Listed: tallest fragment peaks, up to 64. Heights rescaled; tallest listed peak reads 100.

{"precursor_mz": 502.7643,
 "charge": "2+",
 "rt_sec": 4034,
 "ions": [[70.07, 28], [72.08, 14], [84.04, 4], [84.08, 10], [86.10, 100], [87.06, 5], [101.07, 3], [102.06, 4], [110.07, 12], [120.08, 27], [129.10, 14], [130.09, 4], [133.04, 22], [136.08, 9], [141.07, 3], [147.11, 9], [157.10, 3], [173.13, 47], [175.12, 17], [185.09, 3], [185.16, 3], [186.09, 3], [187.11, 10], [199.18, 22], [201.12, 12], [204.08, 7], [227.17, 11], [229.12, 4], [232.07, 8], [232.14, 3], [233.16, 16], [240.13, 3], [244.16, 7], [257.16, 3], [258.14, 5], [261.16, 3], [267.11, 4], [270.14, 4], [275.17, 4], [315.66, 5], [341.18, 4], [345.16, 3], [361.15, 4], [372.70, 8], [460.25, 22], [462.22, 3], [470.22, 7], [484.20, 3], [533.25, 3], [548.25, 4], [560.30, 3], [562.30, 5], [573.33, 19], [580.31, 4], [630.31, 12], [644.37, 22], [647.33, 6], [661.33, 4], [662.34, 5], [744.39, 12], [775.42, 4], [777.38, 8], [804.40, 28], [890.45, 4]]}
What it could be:
* SLC[+57.0215]ALGIDR (confidence 99%)
Modifications: carbamidomethylation on C3
Theoretical neutral mass: 1003.5121 Da
Intensity explained: 47%
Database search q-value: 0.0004
Taxon: Mus musculus
Observed mass: 1003.514 Da
Specificity: one end was not made by the enzyme
Residues the ladder does not order: S1-L2, G6-D8
Identified fragments: immonium L/I 86.10 | immonium C(cam) 133.04 | a_2 173.13 | y_1 175.12 | b_2 201.12 | internal C[+57.0215]A-CO 204.08 | internal ID 229.12 | internal C[+57.0215]A 232.07 | internal LC[+57.0215]A 345.16 | b_3 361.15 | y_4 460.25 | y_5 573.33 | y_6 644.37 | y_7 804.40

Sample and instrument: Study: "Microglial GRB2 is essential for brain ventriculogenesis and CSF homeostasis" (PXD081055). Taxon: Mus musculus. Conditions of this sample: material: whole brain; genotype: wild type (Grb2 fl/fl control). Proteins were cut into peptides with trypsin. Recorded with HCD fragmentation (instrument: Q Exactive Plus).